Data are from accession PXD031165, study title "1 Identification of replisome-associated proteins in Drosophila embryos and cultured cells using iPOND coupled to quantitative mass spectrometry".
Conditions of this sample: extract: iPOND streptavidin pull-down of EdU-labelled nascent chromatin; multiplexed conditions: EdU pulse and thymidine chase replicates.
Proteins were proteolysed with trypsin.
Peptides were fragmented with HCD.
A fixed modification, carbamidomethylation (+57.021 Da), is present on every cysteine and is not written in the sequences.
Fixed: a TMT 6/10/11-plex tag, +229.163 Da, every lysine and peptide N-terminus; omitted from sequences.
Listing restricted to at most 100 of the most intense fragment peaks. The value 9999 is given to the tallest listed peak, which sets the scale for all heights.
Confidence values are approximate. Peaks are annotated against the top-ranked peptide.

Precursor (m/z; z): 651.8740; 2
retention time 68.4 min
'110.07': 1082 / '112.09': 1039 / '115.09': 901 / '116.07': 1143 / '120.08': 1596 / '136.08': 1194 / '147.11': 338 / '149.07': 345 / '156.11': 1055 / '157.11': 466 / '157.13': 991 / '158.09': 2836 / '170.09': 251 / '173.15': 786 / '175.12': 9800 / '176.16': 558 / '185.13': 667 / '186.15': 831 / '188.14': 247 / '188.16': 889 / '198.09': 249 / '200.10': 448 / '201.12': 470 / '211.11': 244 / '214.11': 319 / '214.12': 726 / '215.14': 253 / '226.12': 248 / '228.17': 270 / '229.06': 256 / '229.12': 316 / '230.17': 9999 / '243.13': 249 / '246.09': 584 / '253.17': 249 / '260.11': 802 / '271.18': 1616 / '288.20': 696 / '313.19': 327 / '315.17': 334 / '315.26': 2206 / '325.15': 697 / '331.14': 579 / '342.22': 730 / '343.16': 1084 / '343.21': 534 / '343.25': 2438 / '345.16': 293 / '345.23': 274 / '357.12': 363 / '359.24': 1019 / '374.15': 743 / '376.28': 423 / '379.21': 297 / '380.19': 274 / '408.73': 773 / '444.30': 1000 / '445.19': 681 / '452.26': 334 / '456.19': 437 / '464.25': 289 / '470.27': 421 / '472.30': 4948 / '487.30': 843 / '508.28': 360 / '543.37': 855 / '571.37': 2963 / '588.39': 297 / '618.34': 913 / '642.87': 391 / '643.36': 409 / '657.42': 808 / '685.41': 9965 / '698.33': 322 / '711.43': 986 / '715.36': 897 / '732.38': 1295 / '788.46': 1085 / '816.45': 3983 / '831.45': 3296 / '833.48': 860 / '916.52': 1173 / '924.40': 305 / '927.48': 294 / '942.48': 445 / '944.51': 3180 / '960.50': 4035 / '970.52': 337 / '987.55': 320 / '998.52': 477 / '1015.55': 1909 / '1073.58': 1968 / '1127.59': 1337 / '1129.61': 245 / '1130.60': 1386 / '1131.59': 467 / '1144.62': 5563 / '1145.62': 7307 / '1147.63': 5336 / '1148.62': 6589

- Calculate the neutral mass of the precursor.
  1301.733 Da, found by subtracting 1.00728 from the m/z and multiplying the difference by 2.

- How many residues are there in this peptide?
  9 amino acid residues.

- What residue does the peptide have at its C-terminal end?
  Arginine, written R.

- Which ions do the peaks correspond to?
  175.12,y1
288.20,y2
359.24,y3
487.30,y4
618.34,y5
732.38,y6
831.45,y7
960.50,y8
343.25,b1
472.30,b2
571.37,b3
685.41,b4
816.45,b5
944.51,b6
1015.55,b7
157.11,y1-H2O
158.09,y1-NH3
271.18,y2-NH3
342.22,y3-NH3
470.27,y4-NH3
715.36,y6-NH3
942.48,y8-H2O
927.48,b6-NH3
998.52,b7-NH3
315.26,a1
444.30,a2
543.37,a3
657.42,a4
788.46,a5
916.52,a6
987.55,a7
642.87,precursor-H2O++
643.36,precursor-NH3++
157.13,internal AL-CO
185.13,internal AL
200.10,internal QA
201.12,internal EV-CO
211.11,internal EV-H2O
214.12,internal VN
229.12,internal EV
246.09,internal NM
260.11,internal MQ
313.19,internal QAL
325.15,internal EVN-H2O
331.14,internal MQA
343.16,internal EVN
345.16,internal VNM
374.15,internal NMQ
445.19,internal NMQA
112.09,imm. R-NH3
230.17,intact tag

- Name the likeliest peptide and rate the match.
  LEVNMQALR - high

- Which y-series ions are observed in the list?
  y1, y2, y3, y4, y5, y6, y7 and y8.